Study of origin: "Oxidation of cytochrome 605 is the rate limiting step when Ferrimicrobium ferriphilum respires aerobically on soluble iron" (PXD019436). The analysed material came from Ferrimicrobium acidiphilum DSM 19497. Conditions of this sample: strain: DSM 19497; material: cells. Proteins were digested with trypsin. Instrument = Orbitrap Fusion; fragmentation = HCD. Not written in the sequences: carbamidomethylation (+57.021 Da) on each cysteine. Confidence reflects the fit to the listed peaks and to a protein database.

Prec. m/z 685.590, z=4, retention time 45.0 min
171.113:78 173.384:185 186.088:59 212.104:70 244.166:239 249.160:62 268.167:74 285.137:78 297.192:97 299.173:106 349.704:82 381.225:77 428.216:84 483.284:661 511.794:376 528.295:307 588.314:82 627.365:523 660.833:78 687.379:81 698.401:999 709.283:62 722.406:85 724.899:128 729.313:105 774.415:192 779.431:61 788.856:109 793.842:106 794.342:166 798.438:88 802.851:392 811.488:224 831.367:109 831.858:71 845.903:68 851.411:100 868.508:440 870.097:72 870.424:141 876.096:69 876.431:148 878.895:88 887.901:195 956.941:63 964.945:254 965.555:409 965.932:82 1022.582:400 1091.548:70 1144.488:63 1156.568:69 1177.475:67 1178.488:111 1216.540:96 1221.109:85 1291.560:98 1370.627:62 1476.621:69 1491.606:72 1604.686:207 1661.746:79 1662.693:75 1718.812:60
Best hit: IGQEMDWFHFPSEIGPGLAVFHPK
Estimated confidence: 99%
Modifications: none
Chemical formula: C130H183N31O33S
Bond coverage: 16 of 23
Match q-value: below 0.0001
From protein: Threonine--tRNA ligase (thrZ, A0A0D8FXE8)
Position in protein: 245-268
Organism: Ferrimicrobium acidiphilum
Observed mass: 2738.331 Da
Stretches of unproven order: M5-H9, P11-E13, P23-K24
Fragment ions:
b2	171.11
int GQ	186.09
int GPG	212.10
y2	244.17
int IGP	268.17
int FH	285.14
b3	299.17
y6^2	349.70
y3	381.23
b4	428.22
y9^2	483.28
y10^2	511.79
y4	528.30
y5	627.37
y6	698.40
y14^2	724.90
b12-H2O^2	729.31
b13-H2O^2	793.84
b13-NH3^2	794.34
y15^2	798.44
b13^2	802.85
y7	811.49
y8	868.51
y23^3	876.10
y23^3 13C	876.43
b15-H2O^2	878.90
b15^2	887.90
b17^2	964.95
y9	965.56
y10	1022.58
b9	1144.49
y20^2	1156.57
y21^2	1221.11
b10	1291.56
b13	1604.69